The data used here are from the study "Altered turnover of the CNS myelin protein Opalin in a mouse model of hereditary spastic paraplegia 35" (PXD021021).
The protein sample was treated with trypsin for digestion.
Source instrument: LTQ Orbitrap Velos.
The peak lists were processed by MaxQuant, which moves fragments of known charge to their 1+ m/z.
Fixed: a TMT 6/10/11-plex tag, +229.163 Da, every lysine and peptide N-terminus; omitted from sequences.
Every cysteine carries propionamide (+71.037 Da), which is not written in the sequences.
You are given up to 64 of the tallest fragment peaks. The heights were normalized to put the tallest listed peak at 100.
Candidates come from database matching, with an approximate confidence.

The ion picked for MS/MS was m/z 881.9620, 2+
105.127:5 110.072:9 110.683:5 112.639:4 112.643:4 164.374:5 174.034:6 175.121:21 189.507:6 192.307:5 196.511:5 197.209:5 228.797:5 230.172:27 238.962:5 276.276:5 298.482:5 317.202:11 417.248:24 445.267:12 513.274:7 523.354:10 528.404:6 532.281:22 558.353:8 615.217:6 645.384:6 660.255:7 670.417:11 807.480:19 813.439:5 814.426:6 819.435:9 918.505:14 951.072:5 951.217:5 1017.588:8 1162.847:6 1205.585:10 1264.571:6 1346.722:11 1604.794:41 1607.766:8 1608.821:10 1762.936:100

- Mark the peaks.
  175.12 y1 | 417.25 y3 | 532.28 y4 | 1205.59 y10 | 317.20 b1 | 445.27 b2 | 558.35 b3 | 645.38 b4 | 819.44 b5 | 918.51 b6 | 1017.59 b7 | 1346.72 b10 | 1762.94 precursor | 230.17 intact tag

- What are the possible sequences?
  SQLSCVVVDDIER, high

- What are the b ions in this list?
  b1, b2, b3, b4, b5, b6, b7 and b10.